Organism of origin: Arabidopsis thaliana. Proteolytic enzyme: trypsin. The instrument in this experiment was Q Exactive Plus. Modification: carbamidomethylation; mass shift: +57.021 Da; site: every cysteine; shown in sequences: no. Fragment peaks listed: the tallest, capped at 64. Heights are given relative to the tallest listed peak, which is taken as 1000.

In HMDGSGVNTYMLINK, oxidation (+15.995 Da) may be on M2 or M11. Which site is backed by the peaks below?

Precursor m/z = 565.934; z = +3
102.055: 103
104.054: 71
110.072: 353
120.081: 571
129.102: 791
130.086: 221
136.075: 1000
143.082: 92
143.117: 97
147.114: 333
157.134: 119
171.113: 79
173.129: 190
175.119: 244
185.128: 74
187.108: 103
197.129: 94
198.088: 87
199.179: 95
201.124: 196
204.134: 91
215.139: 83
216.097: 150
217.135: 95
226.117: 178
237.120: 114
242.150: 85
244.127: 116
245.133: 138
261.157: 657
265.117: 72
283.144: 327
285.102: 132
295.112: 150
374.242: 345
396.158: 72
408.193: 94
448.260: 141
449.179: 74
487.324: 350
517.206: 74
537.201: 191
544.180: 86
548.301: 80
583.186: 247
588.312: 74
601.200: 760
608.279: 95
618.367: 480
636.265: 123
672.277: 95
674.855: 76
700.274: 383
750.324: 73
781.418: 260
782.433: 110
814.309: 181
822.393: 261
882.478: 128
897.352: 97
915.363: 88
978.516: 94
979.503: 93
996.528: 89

The site of modification is M2; the peptide is HM[Oxidation]DGSGVNTYMLINK. M2 fits b6+ at 601.200, y5+ at 618.367 and b7+ at 700.274; the alternative, M11, fails to.

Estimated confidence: confident, 99%
Fragment assignments: y1+ (147.114) | y2+ (261.157) | y3+ (374.242) | y4+ (487.324) | y5+ (618.367) | y6+ (781.418) | y7+ (882.478) | y8+ (996.528) | y9++ (548.301) | b2+ (285.102) | b5+ (544.180) | b6+ (601.200) | b7+ (700.274) | b8+ (814.309) | b9+ (915.363) | y1-H2O+ (129.102) | y1-NH3+ (130.086) | y2-NH3+ (244.127) | y8-H2O+ (978.516) | y8-NH3+ (979.503) | b6-H2O+ (583.186) | b8-CH4SO+ (750.324) | b9-H2O+ (897.352) | b9-H2O++ (449.179) | a7+ (672.277) | internal NT-H2O (198.088) | internal NT (216.097) | internal ML (245.133) | internal TY (265.117) | internal YM (295.112) | internal TYM (396.158) | internal YML (408.193) | imm(M) (104.054) | imm(H) (110.072) | imm(Y) (136.075)